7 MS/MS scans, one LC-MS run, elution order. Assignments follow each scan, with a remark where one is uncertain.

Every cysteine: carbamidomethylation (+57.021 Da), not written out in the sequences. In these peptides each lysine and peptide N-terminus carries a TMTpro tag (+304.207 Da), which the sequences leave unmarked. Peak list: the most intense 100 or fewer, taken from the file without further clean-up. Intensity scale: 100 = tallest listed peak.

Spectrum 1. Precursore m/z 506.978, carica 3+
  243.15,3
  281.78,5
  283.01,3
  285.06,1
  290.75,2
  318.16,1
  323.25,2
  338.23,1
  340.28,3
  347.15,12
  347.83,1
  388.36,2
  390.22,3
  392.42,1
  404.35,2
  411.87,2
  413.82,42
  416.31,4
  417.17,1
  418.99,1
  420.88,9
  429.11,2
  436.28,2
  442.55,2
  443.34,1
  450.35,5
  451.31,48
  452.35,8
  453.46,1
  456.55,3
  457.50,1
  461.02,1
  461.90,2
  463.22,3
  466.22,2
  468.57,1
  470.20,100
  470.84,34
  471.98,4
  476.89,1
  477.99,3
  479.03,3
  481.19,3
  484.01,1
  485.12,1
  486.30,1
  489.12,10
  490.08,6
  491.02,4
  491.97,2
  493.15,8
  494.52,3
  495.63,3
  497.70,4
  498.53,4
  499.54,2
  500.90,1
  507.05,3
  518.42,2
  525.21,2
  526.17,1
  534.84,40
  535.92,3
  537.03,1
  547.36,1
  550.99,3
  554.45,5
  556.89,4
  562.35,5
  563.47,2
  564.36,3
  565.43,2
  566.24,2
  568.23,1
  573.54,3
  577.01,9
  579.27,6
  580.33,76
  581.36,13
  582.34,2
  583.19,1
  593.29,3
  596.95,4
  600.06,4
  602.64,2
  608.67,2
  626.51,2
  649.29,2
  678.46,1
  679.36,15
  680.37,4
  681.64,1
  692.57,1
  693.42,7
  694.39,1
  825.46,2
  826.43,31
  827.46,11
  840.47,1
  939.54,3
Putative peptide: VFQFIEK
ID confidence: 80%
Other contenders: VFQFLEK (prob. 15%)
Interpreted peaks for the first candidate:
mz,ion
451.31,y(1)
580.33,y(2)
693.42,y(3)
347.15,y(3)²⁺
420.88,y(4)²⁺
679.36,b(3)
826.43,b(4)
413.82,b(4)²⁺
939.54,b(5)
470.20,b(5)²⁺
534.84,b(6)²⁺
562.35,y(2)-H2O
452.35,y(1)+i
563.47,y(2)-H2O+i
581.36,y(2)+i
680.37,b(3)+i
694.39,y(3)+i
827.46,b(4)+i

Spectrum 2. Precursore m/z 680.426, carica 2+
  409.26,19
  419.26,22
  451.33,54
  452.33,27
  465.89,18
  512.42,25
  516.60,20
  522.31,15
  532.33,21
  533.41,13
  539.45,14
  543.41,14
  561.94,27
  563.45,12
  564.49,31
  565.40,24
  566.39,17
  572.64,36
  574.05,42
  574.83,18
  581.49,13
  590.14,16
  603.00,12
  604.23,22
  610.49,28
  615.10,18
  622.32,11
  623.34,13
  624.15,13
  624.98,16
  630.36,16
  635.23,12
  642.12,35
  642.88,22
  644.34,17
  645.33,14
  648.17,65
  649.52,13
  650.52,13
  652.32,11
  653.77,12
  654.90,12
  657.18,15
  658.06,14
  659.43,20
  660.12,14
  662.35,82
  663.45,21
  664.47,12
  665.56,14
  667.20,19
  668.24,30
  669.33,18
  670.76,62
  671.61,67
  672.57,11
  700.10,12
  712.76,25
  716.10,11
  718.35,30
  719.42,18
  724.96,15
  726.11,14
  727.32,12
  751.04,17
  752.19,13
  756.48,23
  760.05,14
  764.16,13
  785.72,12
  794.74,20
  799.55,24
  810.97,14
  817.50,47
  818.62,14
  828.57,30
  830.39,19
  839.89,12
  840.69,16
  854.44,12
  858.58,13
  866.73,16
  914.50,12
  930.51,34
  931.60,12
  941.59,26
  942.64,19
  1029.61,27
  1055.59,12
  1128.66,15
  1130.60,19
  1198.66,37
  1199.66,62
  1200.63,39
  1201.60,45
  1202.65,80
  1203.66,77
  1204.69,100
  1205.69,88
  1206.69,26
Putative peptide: NLWVLVVGR
ID confidence: 90%
PTMs: only the fixed ones | Monoisotopic mass: 1358.8359 Da | Cleavages seen: 7 of 8 | Protein: Carboxypeptidase M (CPM, P14384)
Interpreted peaks:
mz,ion
543.41,y(5)
828.57,y(7)
941.59,y(8)
419.26,b(1)
532.33,b(2)
718.35,b(3)
817.50,b(4)
930.51,b(5)
1029.61,b(6)
1128.66,b(7)
671.61,precursor-H2O²⁺
719.42,b(3)+i
818.62,b(4)+i
931.60,b(5)+i
942.64,y(8)+i

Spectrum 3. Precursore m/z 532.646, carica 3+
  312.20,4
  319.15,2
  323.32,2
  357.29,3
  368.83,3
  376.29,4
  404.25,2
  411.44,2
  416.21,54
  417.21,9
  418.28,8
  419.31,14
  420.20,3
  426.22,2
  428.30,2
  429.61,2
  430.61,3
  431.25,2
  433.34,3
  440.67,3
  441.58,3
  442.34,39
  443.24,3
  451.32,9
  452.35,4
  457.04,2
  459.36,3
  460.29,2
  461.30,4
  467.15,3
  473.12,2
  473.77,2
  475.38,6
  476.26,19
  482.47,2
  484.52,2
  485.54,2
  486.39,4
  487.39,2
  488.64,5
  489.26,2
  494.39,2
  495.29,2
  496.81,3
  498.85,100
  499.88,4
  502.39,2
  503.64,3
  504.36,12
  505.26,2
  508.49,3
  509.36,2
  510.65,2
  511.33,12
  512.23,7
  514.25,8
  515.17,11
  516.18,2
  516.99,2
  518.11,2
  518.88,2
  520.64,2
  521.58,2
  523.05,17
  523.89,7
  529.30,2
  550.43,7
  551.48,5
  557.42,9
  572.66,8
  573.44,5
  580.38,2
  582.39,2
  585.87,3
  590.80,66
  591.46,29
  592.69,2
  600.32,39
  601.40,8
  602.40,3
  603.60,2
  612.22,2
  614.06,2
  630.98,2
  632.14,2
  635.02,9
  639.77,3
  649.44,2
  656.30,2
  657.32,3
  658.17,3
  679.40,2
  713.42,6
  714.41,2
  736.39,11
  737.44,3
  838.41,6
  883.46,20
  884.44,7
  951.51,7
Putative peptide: VGAFGFLALPGSR
ID confidence: 99%
PTMs: only the fixed ones | Monoisotopic mass: 1594.9156 Da | Cleavages seen: 7 of 12 | Protein: Acetylcholinesterase (ACHE, P22303)
Interpreted peaks:
mz,ion
416.21,y(4)
529.30,y(5)
600.32,y(6)
713.42,y(7)
461.30,b(2)
679.40,b(4)
736.39,b(5)
883.46,b(6)
442.34,b(6)²⁺
498.85,b(7)²⁺
590.80,b(9)²⁺
511.33,y(5)-H2O
514.25,b(3)-H2O
376.29,a(1)
504.36,a(3)
417.21,y(4)+i
601.40,y(6)+i
714.41,y(7)+i
737.44,b(5)+i
884.44,b(6)+i

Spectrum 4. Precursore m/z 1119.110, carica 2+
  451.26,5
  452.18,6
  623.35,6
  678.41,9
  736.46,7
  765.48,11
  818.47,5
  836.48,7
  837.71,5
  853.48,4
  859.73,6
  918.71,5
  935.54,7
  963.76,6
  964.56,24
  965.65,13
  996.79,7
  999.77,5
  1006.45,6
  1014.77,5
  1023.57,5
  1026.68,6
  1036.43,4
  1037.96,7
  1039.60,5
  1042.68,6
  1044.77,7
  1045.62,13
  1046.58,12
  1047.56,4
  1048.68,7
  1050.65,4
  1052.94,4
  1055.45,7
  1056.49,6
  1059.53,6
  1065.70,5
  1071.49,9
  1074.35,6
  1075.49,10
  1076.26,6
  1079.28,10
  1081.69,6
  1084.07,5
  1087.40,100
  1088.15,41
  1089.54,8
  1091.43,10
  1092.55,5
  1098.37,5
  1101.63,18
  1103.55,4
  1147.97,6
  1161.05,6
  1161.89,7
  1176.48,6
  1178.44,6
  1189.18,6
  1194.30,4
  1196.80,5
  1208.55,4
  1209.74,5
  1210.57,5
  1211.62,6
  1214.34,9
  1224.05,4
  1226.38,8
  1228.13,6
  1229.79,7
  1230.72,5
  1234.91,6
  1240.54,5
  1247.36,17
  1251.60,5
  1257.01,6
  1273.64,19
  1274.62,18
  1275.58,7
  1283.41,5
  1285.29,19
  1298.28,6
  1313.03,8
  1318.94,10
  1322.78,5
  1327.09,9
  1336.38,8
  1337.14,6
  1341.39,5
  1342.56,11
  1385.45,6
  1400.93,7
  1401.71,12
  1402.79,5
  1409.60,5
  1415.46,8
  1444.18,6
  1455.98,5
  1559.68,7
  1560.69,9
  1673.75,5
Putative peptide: FLLSAQPLQLQAWM[Oxidation]DR
ID confidence: 99%
PTMs: oxidation on M14 | Monoisotopic mass: 2236.1999 Da | Cleavages seen: 6 of 15 | Protein: Arrestin-C (ARR3, P36575)
Interpreted peaks:
mz,ion
623.35,y(4)
935.54,y(7)
1273.64,y(10)
1401.71,y(11)
1559.68,y(13)
678.41,b(3)
765.48,b(4)
836.48,b(5)
964.56,b(6)
818.47,b(5)-H2O
965.65,b(6)+i
1274.62,y(10)+i
1402.79,y(11)+i

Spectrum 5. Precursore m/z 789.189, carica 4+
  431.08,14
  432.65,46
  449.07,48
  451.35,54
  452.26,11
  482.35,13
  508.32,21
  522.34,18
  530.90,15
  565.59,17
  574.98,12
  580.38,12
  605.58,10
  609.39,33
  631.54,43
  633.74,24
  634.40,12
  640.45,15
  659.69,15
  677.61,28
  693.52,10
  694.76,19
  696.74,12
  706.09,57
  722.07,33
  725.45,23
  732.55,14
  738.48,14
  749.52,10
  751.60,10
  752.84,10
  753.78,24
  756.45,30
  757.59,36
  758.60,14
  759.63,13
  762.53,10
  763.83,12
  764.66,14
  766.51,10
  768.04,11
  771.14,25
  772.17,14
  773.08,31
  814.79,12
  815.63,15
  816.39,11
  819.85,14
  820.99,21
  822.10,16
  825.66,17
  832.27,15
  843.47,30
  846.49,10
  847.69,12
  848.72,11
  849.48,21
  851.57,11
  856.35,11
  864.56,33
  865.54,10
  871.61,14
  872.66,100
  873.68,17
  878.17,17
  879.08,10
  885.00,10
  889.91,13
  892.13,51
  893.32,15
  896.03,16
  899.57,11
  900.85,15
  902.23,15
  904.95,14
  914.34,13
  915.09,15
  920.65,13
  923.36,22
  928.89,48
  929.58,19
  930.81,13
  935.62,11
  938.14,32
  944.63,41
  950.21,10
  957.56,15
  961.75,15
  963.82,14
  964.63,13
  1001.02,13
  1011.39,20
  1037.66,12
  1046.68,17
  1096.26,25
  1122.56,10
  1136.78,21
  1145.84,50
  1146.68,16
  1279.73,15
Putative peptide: GAAFLSITTIYAETGSGFVVPSASAK
ID confidence: 99%
PTMs: only the fixed ones | Monoisotopic mass: 3152.7255 Da | Cleavages seen: 11 of 25 | Protein: 2,4-dienoyl-CoA reductase [(3E)-enoyl-CoA-producing], mitochondrial (DECR1, Q16698)
Interpreted peaks:
mz,ion
451.35,y(1)
522.34,y(2)
609.39,y(3)
864.56,y(6)
706.09,y(12)²⁺
756.45,y(13)²⁺
820.99,y(14)²⁺
938.14,y(16)²⁺
851.57,b(6)
1279.73,b(10)
872.66,b(14)²⁺
944.63,b(16)²⁺
1046.68,b(18)²⁺
1145.84,b(20)²⁺
892.13,b(15)-H2O²⁺
452.26,y(1)+i
865.54,y(6)+i

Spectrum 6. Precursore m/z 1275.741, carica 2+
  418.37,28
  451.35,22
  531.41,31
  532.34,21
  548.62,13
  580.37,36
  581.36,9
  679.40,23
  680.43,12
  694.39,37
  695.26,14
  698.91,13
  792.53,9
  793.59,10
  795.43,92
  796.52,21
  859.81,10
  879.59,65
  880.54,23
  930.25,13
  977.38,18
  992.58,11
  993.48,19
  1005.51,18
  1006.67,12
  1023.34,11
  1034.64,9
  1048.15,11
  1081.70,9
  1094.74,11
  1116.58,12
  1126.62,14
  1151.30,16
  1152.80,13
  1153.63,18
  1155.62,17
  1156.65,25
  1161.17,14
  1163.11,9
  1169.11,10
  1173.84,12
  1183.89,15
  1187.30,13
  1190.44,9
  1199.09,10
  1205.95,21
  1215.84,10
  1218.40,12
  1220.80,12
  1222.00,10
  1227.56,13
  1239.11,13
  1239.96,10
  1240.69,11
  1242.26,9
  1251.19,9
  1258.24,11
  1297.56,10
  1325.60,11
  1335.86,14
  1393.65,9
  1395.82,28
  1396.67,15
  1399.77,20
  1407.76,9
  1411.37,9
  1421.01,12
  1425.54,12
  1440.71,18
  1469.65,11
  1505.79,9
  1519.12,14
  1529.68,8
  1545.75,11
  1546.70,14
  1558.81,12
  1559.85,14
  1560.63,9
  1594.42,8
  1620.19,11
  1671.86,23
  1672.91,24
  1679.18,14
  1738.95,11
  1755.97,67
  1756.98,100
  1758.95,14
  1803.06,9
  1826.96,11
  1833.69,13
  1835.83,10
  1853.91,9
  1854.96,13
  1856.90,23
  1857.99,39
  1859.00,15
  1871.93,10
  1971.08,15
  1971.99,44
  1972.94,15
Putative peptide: LIYTPIFNEYISLVEK
ID confidence: 99%
PTMs: only the fixed ones | Monoisotopic mass: 2549.4642 Da | Cleavages seen: 13 of 15 | Protein: ADP-ribosylation factor-like protein 2-binding protein (ARL2BP, Q9Y2Y0)
Interpreted peaks:
mz,ion
451.35,y(1)
580.37,y(2)
679.40,y(3)
792.53,y(4)
879.59,y(5)
992.58,y(6)
1155.62,y(7)
1545.75,y(10)
1755.97,y(12)
1856.90,y(13)
418.37,b(1)
531.41,b(2)
694.39,b(3)
795.43,b(4)
1005.51,b(6)
1152.80,b(7)
1395.82,b(9)
1558.81,b(10)
1671.86,b(11)
1758.95,b(12)
1971.08,b(14)
1738.95,y(12)-NH3
1854.96,b(13)-NH3
581.36,y(2)+i
680.43,y(3)+i
695.26,b(3)+i
796.52,b(4)+i
880.54,y(5)+i
1006.67,b(6)+i
1396.67,b(9)+i
1559.85,b(10)+i
1672.91,b(11)+i

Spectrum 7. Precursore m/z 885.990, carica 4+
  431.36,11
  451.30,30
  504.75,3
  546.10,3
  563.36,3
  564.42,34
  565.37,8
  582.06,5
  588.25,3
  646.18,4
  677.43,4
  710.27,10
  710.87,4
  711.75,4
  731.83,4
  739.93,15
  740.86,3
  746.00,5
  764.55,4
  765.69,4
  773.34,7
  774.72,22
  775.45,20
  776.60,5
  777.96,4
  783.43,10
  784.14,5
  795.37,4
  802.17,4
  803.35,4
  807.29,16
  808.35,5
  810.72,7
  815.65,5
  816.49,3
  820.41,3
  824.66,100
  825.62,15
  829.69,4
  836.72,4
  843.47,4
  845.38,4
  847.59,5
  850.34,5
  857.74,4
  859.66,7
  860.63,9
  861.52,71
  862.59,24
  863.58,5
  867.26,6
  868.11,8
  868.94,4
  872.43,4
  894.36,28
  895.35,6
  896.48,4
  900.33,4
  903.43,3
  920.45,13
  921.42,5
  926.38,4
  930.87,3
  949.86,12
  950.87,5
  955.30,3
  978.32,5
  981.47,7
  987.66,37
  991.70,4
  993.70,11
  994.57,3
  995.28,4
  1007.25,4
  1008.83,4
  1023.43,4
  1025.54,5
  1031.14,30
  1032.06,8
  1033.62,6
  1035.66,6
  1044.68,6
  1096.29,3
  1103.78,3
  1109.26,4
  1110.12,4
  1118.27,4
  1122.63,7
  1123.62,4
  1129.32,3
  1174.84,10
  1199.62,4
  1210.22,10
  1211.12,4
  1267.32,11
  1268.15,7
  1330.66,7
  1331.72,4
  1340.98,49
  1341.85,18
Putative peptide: IMLSFHEEQEVLPETFLANFPSLIK
ID confidence: 99%
PTMs: only the fixed ones | Monoisotopic mass: 3539.9235 Da | Cleavages seen: 12 of 24 | Protein: Protein O-GlcNAcase (OGA, O60502)
Interpreted peaks:
mz,ion
451.30,y(1)
564.42,y(2)
677.43,y(3)
764.55,y(4)
861.52,y(5)
431.36,y(5)²⁺
1122.63,y(7)
1033.62,b(6)
710.27,b(9)²⁺
774.72,b(10)²⁺
824.66,b(11)²⁺
1174.84,b(17)²⁺
1210.22,b(18)²⁺
1267.32,b(19)²⁺
1340.98,b(20)²⁺
920.45,b(13)-H2O²⁺
565.37,y(2)+i
862.59,y(5)+i
1123.62,y(7)+i

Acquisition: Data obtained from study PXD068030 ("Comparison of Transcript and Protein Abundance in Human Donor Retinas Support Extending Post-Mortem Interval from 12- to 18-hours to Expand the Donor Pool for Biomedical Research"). Sample from Homo sapiens. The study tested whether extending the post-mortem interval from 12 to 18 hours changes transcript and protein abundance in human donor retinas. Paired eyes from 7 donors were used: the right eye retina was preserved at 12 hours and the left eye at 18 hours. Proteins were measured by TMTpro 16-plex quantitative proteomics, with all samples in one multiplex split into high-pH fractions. Sample details: material: retina (macular punch inferior to fovea); mixed in multiplex: post-mortem interval 12 h and 18 h, 7 donors; fraction: high pH fraction 35% acetonitrile. Proteolysis: trypsin. Fragmentation by CID; spectra measured on Orbitrap Eclipse. Low-resolution MS/MS; allow 0.5 m/z on fragment masses.